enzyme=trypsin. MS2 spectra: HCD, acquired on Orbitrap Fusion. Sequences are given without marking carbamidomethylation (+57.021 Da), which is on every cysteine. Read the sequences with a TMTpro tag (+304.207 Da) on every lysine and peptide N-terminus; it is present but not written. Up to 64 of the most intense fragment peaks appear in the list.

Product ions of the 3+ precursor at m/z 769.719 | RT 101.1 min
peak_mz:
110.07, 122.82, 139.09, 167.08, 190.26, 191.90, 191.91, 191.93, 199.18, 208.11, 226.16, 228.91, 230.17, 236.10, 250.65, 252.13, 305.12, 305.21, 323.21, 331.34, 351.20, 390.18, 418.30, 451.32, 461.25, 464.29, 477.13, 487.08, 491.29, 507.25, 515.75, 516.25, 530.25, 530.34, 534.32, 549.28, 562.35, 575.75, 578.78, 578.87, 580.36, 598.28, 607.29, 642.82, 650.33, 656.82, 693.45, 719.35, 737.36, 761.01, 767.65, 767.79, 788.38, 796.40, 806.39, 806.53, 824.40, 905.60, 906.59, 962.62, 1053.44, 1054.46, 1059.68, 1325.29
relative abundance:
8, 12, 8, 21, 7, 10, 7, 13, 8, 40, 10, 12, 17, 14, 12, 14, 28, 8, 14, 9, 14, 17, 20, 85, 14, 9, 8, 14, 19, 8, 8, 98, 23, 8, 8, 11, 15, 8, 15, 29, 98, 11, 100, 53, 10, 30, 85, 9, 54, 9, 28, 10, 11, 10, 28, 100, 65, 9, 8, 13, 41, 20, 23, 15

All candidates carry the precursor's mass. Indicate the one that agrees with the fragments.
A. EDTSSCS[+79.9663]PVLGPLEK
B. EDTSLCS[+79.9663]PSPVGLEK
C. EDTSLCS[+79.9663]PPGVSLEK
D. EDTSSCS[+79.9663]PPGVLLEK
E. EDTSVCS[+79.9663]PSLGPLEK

D fits best. Ion types: b and y; matched: 10 for A, 6 for B, 6 for C, 13 for D and 6 for E.

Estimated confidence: 98%
Peak annotations: internal-PPG at 252.13; cleaved tag at 305.21; internal-PPGV at 351.20; y1 at 451.32; internal-PPGVL at 464.29; y7 2+ at 530.34; b2 at 549.28; y2-H2O at 562.35; y8 2+ at 578.87; y2 at 580.36; b3 at 650.33; y3 at 693.45; b4-H2O at 719.35; b4 at 737.36; a5 at 796.40; b5-H2O at 806.39; y4 at 806.53; b5 at 824.40; y5 at 905.60; y6 at 962.62; b7-H3PO4 at 1053.44; y7 at 1059.68